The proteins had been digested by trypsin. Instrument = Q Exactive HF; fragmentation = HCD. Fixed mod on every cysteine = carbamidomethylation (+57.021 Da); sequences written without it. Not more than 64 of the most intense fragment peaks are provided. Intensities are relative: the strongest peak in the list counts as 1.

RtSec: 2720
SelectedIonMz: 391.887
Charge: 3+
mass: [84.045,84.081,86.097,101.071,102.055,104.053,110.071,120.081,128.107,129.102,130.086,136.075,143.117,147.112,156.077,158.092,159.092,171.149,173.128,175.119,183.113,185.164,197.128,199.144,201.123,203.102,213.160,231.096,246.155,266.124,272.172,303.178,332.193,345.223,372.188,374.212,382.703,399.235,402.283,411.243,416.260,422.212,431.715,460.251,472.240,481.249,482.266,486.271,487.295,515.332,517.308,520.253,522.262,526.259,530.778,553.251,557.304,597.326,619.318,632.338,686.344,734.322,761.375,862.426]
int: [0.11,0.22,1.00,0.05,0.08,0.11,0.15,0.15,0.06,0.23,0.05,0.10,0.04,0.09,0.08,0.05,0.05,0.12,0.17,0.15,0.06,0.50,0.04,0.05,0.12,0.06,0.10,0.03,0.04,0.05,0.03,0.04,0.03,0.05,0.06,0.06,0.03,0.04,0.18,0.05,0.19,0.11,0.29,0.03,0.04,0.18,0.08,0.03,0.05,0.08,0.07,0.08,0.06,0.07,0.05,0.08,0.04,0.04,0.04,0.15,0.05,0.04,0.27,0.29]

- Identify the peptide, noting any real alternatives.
  LVVTEDDVRK
Reliability: very strong

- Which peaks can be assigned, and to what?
  Imm-E-H2O: 84.045
Imm-K-NH3: 84.081
Imm-L/I: 86.097
Imm-E: 102.055
y1-H2O: 129.102
y1-NH3: 130.086
y1: 147.112
int VV-CO: 171.149
int VT-CO: 173.128
int VT-H2O: 183.113
a2: 185.164
int VV: 199.144
int VT: 201.123
int TE-CO: 203.102
b2: 213.160
int TE: 231.096
y6-H2O++: 372.188
y3: 402.283
y7++: 431.715
y8-H2O++: 472.240
y8++: 481.249
y4: 517.308
y9-NH3++: 522.262
y9++: 530.778
y5: 632.338
y6: 761.375
y7: 862.426

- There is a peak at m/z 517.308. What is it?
  At m/z 517.308: y4, corresponding to the last 4 residues (DVRK), charge 1+.

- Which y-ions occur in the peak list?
  y1, y3, y4, y5, y6, y7, y8 and y9.